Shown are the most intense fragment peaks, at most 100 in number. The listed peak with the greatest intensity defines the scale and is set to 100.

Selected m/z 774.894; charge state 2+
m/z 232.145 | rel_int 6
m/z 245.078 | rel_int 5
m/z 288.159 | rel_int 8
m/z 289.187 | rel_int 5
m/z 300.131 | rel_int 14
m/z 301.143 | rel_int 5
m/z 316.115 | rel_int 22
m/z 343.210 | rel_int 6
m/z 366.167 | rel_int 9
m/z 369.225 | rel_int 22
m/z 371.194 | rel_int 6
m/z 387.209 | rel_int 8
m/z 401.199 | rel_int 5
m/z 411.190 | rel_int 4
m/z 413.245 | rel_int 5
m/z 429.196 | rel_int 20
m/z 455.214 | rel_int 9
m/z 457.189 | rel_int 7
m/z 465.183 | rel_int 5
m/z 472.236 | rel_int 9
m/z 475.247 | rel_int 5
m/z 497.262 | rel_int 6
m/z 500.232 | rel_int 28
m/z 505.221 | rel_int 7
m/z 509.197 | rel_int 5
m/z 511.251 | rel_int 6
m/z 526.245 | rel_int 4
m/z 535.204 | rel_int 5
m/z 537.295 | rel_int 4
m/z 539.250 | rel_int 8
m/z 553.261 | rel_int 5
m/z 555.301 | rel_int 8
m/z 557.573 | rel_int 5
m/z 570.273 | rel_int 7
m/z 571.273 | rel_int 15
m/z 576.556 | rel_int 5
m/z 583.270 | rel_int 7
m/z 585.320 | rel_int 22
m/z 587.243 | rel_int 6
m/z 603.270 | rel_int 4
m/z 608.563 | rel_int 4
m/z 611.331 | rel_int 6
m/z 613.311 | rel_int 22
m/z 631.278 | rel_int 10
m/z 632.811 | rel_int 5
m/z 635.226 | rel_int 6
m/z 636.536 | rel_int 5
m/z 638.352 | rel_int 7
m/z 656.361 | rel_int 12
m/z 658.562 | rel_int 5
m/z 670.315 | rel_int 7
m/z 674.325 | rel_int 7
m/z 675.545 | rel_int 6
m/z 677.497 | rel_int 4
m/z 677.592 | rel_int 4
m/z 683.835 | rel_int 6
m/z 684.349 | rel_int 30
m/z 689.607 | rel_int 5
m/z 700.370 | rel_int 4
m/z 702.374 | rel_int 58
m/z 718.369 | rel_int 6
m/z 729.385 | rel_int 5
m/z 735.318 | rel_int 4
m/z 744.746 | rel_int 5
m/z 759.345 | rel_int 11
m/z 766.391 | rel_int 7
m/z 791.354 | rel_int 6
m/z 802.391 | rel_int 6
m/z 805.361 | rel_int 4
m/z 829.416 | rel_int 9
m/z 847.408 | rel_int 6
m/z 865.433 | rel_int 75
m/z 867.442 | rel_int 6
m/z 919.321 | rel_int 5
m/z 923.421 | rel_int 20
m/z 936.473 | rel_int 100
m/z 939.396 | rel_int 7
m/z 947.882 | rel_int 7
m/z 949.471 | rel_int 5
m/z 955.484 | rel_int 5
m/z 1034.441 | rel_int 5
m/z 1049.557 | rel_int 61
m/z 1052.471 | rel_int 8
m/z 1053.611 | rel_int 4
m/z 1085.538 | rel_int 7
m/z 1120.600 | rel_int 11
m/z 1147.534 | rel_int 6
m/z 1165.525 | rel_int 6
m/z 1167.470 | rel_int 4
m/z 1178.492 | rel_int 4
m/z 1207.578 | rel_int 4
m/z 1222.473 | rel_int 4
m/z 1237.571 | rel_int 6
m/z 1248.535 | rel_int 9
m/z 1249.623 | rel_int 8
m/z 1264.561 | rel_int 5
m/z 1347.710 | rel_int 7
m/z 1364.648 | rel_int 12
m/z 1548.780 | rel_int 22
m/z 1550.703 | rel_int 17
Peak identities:
* 289.19 = y3
* 702.37 = y7
* 865.43 = y8
* 936.47 = y9
* 1049.56 = y10
* 1120.60 = y11
* 1249.62 = y12
* 1364.65 = y13
* 429.20 = b4
* 500.23 = b5
* 613.31 = b6
* 684.35 = b7
* 847.41 = b8
* 1147.53 = b11
* 674.33 = y13-NH3²⁺
* 411.19 = b4-H2O
* 829.42 = b8-H2O
* 401.20 = a4
* 472.24 = a5
* 585.32 = a6
* 656.36 = a7
* 766.39 = prec-NH3²⁺
* 1548.78 = prec
Top hit: ALDEAIAYGNEIAAK (confidence 0.99)
Modified residues: none; Elemental formula: C68H109N17O24; Theoretical neutral mass: 1547.7831 Da; Explained intensity: 51%; Neutral mass: 1547.773 Da; Residues whose order the peaks leave open: A1-L2, G9-E11, A13-K15

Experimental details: Proteins were cut into peptides with trypsin. Acquisition was done on timsTOF Pro.